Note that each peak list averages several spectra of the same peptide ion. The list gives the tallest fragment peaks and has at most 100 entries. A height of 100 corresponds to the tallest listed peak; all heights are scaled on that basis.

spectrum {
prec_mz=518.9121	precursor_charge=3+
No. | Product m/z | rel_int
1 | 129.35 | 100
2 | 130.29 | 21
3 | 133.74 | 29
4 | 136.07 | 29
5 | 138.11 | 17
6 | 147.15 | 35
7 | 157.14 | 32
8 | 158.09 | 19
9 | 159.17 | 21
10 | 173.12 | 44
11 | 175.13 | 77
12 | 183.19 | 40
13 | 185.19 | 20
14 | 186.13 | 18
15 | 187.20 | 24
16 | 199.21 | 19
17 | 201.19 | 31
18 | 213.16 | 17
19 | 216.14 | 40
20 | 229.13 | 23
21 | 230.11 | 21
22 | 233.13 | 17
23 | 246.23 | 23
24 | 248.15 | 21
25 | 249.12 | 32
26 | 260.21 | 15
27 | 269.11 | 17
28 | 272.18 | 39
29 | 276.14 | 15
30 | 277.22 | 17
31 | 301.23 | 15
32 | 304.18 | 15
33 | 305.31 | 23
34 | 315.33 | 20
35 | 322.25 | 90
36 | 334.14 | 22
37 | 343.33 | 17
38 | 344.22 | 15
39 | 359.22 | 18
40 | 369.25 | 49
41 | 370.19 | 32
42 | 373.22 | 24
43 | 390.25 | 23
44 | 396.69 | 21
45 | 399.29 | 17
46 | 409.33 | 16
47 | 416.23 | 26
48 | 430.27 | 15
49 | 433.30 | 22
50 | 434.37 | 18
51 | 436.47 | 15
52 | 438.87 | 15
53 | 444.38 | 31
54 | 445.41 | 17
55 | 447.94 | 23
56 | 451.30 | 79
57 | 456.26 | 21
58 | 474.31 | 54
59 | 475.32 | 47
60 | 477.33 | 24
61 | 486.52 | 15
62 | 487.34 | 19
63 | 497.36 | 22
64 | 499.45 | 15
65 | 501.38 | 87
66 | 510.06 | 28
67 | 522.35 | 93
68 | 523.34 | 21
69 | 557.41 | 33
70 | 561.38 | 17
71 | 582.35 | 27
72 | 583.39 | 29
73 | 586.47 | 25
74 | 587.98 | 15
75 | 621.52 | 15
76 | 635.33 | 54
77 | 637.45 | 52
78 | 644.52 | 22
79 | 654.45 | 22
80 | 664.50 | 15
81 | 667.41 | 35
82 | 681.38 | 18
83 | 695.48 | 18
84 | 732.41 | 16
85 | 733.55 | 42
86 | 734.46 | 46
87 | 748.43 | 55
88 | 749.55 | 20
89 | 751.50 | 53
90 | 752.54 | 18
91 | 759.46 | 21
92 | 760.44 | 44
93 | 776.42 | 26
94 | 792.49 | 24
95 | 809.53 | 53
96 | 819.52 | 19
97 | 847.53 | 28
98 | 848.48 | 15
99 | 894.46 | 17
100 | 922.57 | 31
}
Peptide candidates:
#1 SKVEISC(+57.02)NDAEFR | confident
PTMs: carbamidomethylation on C7
Molecular formula: C64H103N19O24S
Monoisotopic mass: 1553.7144 Da
Intensity explained: 26%
Fragment ions: 157.14 is y1-H2O, 175.13 is y1, 199.21 is b2-NH3, 216.14 is b2, 315.33 is b3, 322.25 is y2, 433.30 is y3-H2O, 444.38 is b4, 451.30 is y3, 456.26 is y7++, 522.35 is y4, 523.34 is y4 iso1, 557.41 is b5, 637.45 is y5, 644.52 is b6, 734.46 is y12++, 751.50 is y6, 752.54 is y6 iso1

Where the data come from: Sample organism: Zea mays. Precursor fragmentation: HCD. MS2 resolution: low (0.5 m/z tolerance).